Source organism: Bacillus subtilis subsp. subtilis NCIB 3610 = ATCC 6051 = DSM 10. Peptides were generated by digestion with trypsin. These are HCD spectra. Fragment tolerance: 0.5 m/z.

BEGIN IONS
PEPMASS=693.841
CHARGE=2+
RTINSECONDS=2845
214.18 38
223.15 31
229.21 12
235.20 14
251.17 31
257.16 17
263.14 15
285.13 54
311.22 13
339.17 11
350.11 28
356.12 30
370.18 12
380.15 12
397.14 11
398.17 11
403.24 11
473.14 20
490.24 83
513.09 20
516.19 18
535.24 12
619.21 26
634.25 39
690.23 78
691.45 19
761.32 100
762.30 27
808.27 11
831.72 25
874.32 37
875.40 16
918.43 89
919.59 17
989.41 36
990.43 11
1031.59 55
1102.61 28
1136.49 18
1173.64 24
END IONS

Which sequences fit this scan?
YSFDLAAEPAFR - 0.99

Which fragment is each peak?
a2 223.15, b2 251.17, a3 370.18, b3-18 380.15, y4-17 473.14, y4 490.24, b4 513.09, y5 619.21, y6 690.23, y7 761.32, y7+i 762.30, y8 874.32, y8+i 875.40, y9 989.41, y9+i 990.43, y10 1136.49

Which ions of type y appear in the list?
y4, y5, y6, y7, y8, y9 and y10.